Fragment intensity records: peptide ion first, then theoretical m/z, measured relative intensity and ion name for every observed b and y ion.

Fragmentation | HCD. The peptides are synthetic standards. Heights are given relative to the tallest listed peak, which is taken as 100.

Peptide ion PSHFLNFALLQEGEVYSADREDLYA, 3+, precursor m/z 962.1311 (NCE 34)
253.118 : 34 [y2]
457.730 : 35 [b8(2+)]
469.219 : 23 [b4]
514.272 : 28 [b9(2+)]
582.303 : 17 [b5]
696.346 : 27 [b6]
843.415 : 46 [b7]
914.452 : 100 [b8]
952.437 : 27 [y8]
1027.536 : 84 [b9]
1039.469 : 91 [y9]
1140.620 : 38 [b10]
1202.532 : 98 [y10]
1260.095 : 31 [b22(2+)]
1301.601 : 38 [y11]
1487.665 : 21 [y13]
1616.708 : 24 [y14]

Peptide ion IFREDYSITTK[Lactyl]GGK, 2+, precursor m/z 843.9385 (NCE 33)
147.113 : 87 [y1]
204.134 : 47 [y2]
261.156 : 100 [y3]
261.160 : 100 [b2]
461.272 : 39 [y4]
562.320 : 36 [y5]
661.330 : 52 [b5]
663.367 : 22 [y6]
776.451 : 18 [y7]
824.394 : 18 [b6]
1024.510 : 50 [b8]
1125.557 : 25 [b9]
1226.605 : 28 [b10]
1426.717 : 25 [y12]
1426.721 : 25 [b11]
1483.743 : 27 [b12]
1540.764 : 28 [b13]

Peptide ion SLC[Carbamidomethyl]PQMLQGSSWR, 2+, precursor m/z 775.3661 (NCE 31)
175.119 : 97 [y1]
201.123 : 54 [b2]
361.154 : 45 [b3]
361.198 : 2 [y2]
448.230 : 11 [y3]
535.262 : 15 [y4]
592.284 : 47 [y5]
595.293 : 48 [y10(2+)]
675.308 : 12 [y11(2+)]
720.342 : 44 [y6]
833.426 : 40 [y7]
964.467 : 38 [y8]
1092.526 : 18 [y9]
1189.578 : 100 [y10]
1349.609 : 6 [y11]

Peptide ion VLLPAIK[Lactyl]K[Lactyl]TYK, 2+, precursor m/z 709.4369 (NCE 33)
147.113 : 19 [y1]
213.160 : 76 [b2]
310.176 : 6 [y2]
326.244 : 5 [b3]
411.224 : 15 [y3]
546.819 : 81 [y8(2+)]
603.361 : 14 [y9(2+)]
611.340 : 15 [y4]
811.456 : 23 [y5]
924.540 : 24 [y6]
995.577 : 26 [y7]
1092.630 : 100 [y8]
1205.714 : 11 [y9]

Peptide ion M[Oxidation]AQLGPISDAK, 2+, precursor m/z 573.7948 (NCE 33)
147.113 : 17 [y1]
218.150 : 33 [y2]
219.080 : 32 [b2]
315.676 : 3 [y6(2+)]
333.177 : 10 [y3]
344.187 : 2 [y7(2+)]
347.138 : 63 [b3]
420.209 : 35 [y4]
460.222 : 9 [b4]
464.759 : 1 [y9(2+)]
517.244 : 3 [b5]
533.293 : 12 [y5]
630.346 : 34 [y6]
687.367 : 100 [y7]
727.381 : 1 [b7]
800.451 : 63 [y8]
928.510 : 18 [y9]
999.547 : 14 [y10]

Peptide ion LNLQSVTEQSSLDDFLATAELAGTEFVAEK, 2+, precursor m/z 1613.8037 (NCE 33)
147.113 : 33 [y1]
228.134 : 100 [b2]
276.155 : 16 [y2]
341.218 : 46 [b3]
347.193 : 89 [y3]
446.261 : 39 [y4]
469.277 : 14 [b4]
593.329 : 48 [y5]
655.377 : 19 [b6]
722.372 : 33 [y6]
823.420 : 33 [y7]
880.441 : 96 [y8]
951.478 : 83 [y9]
1064.562 : 34 [y10]
1193.605 : 30 [y11]
1264.642 : 47 [y12]
1365.690 : 63 [y13]
1436.727 : 64 [y14]

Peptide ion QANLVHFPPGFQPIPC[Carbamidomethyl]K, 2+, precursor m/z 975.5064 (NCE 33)
147.113 : 42 [y1]
200.103 : 17 [b2]
307.143 : 35 [y2]
314.146 : 22 [b3]
404.196 : 100 [y3]
427.230 : 12 [b4]
522.271 : 9 [y9(2+)]
614.333 : 12 [y5]
663.357 : 16 [b6]
810.426 : 12 [b7]
1140.587 : 30 [y10]

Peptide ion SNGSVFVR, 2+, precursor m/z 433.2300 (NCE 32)
175.119 : 33 [y1]
202.082 : 33 [b2]
259.104 : 13 [b3]
260.666 : 5 [y4(2+)]
274.187 : 12 [y2]
389.714 : 1 [y7(2+)]
421.256 : 71 [y3]
445.204 : 1 [b5]
520.324 : 44 [y4]
592.273 : 1 [b6]
607.356 : 23 [y5]
664.378 : 100 [y6]
778.421 : 4 [y7]

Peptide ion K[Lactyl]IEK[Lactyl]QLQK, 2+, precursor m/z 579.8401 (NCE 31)
147.113 : 41 [y1]
275.171 : 16 [y2]
314.207 : 29 [b2]
322.187 : 2 [b4(2+)]
386.216 : 6 [b5(2+)]
388.255 : 16 [y3]
442.758 : 2 [b6(2+)]
443.250 : 19 [b3]
516.314 : 18 [y4]
643.366 : 8 [b4]
716.430 : 27 [y5]
771.425 : 7 [b5]
845.473 : 100 [y6]
884.509 : 7 [b6]
958.557 : 36 [y7]
1012.567 : 1 [b7]

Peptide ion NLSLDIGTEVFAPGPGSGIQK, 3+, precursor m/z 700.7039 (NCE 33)
147.113 : 48 [y1]
228.134 : 100 [b2]
315.166 : 23 [b3]
428.250 : 9 [b4]
694.364 : 94 [y14(2+)]
743.405 : 35 [y8]
893.473 : 97 [y18(2+)]
936.989 : 24 [y19(2+)]
943.473 : 70 [b9]
1387.722 : 85 [y14]

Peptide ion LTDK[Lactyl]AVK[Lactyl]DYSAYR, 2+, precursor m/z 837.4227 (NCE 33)
175.119 : 81 [y1]
215.139 : 41 [b2]
338.182 : 18 [y2]
409.219 : 13 [y3]
496.251 : 32 [y4]
530.282 : 12 [b4]
601.319 : 10 [b5]
659.315 : 61 [y5]
774.342 : 47 [y6]
974.458 : 97 [y7]
1073.526 : 100 [y8]
1144.563 : 96 [y9]
1344.679 : 19 [y10]
1459.706 : 23 [y11]